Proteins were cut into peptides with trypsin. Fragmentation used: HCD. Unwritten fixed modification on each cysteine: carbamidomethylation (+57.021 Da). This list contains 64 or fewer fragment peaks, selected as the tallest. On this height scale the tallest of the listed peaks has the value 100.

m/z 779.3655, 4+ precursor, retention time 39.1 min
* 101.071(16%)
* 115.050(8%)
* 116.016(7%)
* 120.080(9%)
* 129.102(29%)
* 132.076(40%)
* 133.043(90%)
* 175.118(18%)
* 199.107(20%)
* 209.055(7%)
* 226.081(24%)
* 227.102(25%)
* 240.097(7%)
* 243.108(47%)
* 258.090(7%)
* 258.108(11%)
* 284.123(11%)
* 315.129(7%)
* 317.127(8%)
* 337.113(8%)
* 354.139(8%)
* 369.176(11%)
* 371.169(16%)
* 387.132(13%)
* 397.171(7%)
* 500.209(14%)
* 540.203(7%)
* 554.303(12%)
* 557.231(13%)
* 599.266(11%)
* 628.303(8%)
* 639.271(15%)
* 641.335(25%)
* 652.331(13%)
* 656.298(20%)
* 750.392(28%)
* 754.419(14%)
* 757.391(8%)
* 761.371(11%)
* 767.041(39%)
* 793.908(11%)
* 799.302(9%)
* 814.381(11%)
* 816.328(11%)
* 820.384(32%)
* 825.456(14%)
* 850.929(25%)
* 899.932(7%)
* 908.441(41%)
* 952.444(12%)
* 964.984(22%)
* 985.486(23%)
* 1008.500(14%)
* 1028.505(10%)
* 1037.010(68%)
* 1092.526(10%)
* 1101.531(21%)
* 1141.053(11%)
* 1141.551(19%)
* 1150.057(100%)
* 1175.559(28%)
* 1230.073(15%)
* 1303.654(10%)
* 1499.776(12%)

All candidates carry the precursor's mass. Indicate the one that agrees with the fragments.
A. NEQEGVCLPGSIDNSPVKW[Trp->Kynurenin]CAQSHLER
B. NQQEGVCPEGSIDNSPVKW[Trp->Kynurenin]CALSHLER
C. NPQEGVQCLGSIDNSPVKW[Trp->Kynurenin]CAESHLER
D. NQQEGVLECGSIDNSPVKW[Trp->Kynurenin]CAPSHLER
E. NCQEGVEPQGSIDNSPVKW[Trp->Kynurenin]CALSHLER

B
Matched b and y ions: 3 for A, 28 for B, 4 for C, 10 for D and 17 for E.

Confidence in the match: 0.90
Labelled peaks:
175.118: y1+
554.303: y4+
641.335: y5+
754.419: y6+
825.456: y7+
985.486: y8+
1175.559: y9+
1303.654: y10+
652.331: y10++
1499.776: y12+
750.392: y12++
793.908: y13++
850.929: y14++
908.441: y15++
964.984: y16++
1008.500: y17++
1037.010: y18++
1101.531: y19++
1150.057: y20++
767.041: y20+++
1230.073: y21++
820.384: y21+++
243.108: b2+
371.169: b3+
500.209: b4+
557.231: b5+
656.298: b6+
816.328: b7+
899.932: y15-NH3++
1028.505: y18-NH3++
1092.526: y19-H2O++
1141.053: y20-H2O++
1141.551: y20-NH3++
226.081: b2-NH3+
354.139: b3-NH3+
540.203: b5-NH3+
639.271: b6-NH3+
799.302: b7-NH3+
628.303: a6+
199.107: internal PE-CO
227.102: internal PE
240.097: internal QE-H2O
258.090: internal CP
258.108: internal QE
284.123: internal PEG
315.129: internal QEG
317.127: internal GVC
387.132: internal CPE
599.266: internal PEGSID
101.071: immonium Q
133.043: immonium C(cam)